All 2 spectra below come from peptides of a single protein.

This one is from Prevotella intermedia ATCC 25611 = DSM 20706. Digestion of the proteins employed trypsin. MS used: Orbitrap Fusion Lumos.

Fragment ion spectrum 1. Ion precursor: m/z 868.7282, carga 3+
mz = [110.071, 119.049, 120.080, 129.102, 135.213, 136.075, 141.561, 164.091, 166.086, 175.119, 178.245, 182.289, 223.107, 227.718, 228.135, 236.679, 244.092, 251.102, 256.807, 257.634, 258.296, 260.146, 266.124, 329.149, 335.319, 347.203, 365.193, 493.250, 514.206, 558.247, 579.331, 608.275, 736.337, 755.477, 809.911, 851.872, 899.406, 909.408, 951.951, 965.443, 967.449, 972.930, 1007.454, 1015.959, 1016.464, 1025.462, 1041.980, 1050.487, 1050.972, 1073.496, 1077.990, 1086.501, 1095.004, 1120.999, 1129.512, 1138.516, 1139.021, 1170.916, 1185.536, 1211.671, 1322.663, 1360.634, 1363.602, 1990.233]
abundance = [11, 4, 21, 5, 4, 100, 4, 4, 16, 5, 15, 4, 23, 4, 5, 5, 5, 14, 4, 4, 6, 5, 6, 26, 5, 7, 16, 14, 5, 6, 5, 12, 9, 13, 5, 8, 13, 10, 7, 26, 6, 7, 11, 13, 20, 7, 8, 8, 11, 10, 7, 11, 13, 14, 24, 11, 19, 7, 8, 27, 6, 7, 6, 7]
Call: VQHQDQYTNASSDRWLTSASYF (almost certain, 99%)
Peak identities: 166.086 is y1 +F; 329.149 is y2 +Y; 228.135 is b2 +VQ; 365.193 is b3 +H; 493.250 is b4 +Q; 608.275 is b5 +D; 736.337 is b6 +Q; 899.406 is b7 +Y; 1185.536 is b10 +TNA; 965.443 is b16(2+); 1015.959 is b17(2+) +T; 1095.004 is b19(2+) +SA; 1138.516 is b20(2+) +S; 1007.454 is b17-NH3(2+); 1050.487 is b18-H2O(2+); 1050.972 is b18-NH3(2+); 1129.512 is b20-H2O(2+); 223.107 is int SY-CO; 244.092 is int QD; 251.102 is int SY; 266.124 is int QH; 110.071 is immonium H; 120.080 is immonium F; 136.075 is immonium Y; 1016.464 is b17(2+) 13C; 1139.021 is b20(2+) 13C

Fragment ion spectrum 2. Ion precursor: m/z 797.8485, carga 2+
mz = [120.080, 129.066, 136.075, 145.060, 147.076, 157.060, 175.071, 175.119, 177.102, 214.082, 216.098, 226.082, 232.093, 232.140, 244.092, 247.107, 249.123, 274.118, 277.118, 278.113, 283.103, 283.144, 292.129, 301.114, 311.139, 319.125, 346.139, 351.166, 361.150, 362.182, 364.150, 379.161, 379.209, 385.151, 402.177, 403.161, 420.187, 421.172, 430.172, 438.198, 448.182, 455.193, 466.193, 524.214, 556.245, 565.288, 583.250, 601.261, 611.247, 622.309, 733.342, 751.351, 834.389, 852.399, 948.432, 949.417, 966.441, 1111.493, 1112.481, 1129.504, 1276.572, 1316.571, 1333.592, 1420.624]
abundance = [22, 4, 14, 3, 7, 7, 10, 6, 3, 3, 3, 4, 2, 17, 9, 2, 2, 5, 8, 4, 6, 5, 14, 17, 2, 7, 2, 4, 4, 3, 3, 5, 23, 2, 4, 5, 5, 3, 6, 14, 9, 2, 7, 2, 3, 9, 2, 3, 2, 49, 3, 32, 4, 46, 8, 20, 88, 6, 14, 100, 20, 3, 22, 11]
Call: SSSGFYNTEGWFGR (almost certain, 99%)
Peak identities: 175.119 is y1 +R; 232.140 is y2 +G; 379.209 is y3 +F; 565.288 is y4 +W; 622.309 is y5 +G; 751.351 is y6 +E; 852.399 is y7 +T; 966.441 is y8 +N; 1129.504 is y9 +Y; 1276.572 is y10 +F; 1333.592 is y11 +G; 1420.624 is y12 +S; 175.071 is b2 +SS; 319.125 is b4 +SG; 466.193 is b5 +F; 362.182 is y3-NH3; 733.342 is y6-H2O; 834.389 is y7-H2O; 948.432 is y8-H2O; 949.417 is y8-NH3; 1111.493 is y9-H2O; 1112.481 is y9-NH3; 556.245 is y9-H2O(2+); 1316.571 is y11-NH3; 157.060 is b2-H2O; 244.092 is b3-H2O; 301.114 is b4-H2O; 448.182 is b5-H2O; 611.247 is b6-H2O; 147.076 is a2; 438.198 is a5; 145.060 is int SG; 214.082 is int SSG-H2O; 216.098 is int NT; 232.093 is int SSG; 274.118 is int SGF-H2O; 278.113 is int YN; 283.144 is int FY-CO; 292.129 is int SGF; 311.139 is int FY; 361.150 is int YNT-H2O; 379.161 is int YNT; 455.193 is int SGFY; 120.080 is immonium F; 136.075 is immonium Y

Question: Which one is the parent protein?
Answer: SusC/RagA family protein (CUB97_06180, A0A2M8M9J5).

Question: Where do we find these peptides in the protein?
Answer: SSSGFYNTEGWFGR (621-634), VQHQDQYTNASSDRWLTSASYF (986-1007).

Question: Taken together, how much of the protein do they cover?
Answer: A total of 36 of 1078 residues (3%).